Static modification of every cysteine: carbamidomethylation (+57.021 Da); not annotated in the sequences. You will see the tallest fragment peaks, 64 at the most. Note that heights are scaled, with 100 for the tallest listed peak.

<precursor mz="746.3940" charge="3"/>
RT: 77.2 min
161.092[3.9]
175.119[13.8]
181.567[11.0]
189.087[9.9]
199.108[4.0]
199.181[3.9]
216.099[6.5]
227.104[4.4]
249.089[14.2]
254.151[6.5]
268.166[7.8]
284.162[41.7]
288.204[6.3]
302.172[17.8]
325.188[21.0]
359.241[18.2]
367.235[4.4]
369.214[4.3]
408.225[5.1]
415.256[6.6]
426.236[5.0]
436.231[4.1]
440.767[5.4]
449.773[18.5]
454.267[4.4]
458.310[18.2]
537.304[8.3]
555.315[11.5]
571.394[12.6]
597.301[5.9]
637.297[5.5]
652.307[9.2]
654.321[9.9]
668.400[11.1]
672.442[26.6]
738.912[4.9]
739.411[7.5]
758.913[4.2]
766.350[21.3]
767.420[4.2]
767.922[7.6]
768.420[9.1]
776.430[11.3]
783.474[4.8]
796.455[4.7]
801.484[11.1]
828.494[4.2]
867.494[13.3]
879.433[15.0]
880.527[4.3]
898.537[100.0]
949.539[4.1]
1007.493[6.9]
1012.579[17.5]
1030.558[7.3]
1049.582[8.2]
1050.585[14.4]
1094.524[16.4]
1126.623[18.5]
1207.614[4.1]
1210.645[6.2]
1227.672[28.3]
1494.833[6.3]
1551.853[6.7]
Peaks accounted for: 175.119 = y1, 436.231 = y3, 652.307 = y5, 766.350 = y6, 879.433 = y7, 1007.493 = y8, 1094.524 = y9, 1207.614 = y10, 668.400 = b5, 796.455 = b6, 867.494 = b7, 1030.558 = b8, 1126.623 = b9-NH3
Peptide call: VLDK(ac)K(ac)QAYLSQLNSEFNR
Reliability: medium

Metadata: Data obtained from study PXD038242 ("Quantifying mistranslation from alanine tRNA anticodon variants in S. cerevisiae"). Sampled organism(s): Saccharomyces cerevisiae. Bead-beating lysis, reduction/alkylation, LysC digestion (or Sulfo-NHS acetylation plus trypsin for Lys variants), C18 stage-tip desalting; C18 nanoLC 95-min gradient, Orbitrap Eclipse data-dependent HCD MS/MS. The sample: material: cells; medium: medium lacking leucine and uracil. Proteolysis was carried out with trypsin. The instrument was Orbitrap Eclipse, and the fragmentation method was HCD.